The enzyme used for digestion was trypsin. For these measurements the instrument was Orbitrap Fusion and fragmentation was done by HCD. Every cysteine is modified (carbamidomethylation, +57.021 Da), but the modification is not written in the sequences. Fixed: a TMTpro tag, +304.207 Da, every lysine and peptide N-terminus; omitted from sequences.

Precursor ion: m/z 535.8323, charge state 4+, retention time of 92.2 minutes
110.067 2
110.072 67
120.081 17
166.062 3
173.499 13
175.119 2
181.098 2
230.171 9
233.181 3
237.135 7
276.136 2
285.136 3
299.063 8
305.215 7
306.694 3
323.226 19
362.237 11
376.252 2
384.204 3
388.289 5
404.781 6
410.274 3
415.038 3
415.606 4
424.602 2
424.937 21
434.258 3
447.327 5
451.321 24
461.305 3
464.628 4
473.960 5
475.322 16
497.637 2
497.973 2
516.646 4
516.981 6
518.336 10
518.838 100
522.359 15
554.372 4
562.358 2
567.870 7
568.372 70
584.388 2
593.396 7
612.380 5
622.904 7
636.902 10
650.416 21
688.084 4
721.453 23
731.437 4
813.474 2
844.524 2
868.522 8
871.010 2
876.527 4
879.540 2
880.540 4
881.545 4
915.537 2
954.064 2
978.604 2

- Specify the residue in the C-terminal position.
  Lysine, K.

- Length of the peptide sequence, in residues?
  Residue count: 12.

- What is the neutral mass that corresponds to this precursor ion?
  Using (m/z − 1.00728) × 4, the mass is 2139.300 Da.

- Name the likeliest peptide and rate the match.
  AKLDVHFAGAAK
Assignment confidence: confident, 99%

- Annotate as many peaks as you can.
  Imm-H = 110.072; Imm-F = 120.081; internal VH = 237.135; internal FAG = 276.136; internal HF = 285.136; intact tag = 305.215; b1 = 376.252; internal VHF = 384.204; b2^2 = 404.781; b6^3 = 424.937; y1 = 451.321; b7^3 = 473.960; b8^3 = 497.637; b8^3 iso1 = 497.973; b9^3 = 516.646; b9^3 iso1 = 516.981; b4^2 = 518.838; y2 = 522.359; b5^2 = 568.372; y3 = 593.396; b6^2 = 636.902; y4 = 650.416; y5 = 721.453; y6 = 868.522

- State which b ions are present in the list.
  b1, b2, b4, b5, b6, b7, b8 and b9.

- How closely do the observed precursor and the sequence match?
  Theoretical m/z 535.8319; mass error +0.7 ppm.

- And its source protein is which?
  Filamin-C (Flnc, Q8VHX6), residues 901 to 912.

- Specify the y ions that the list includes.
  y1, y2, y3, y4, y5 and y6.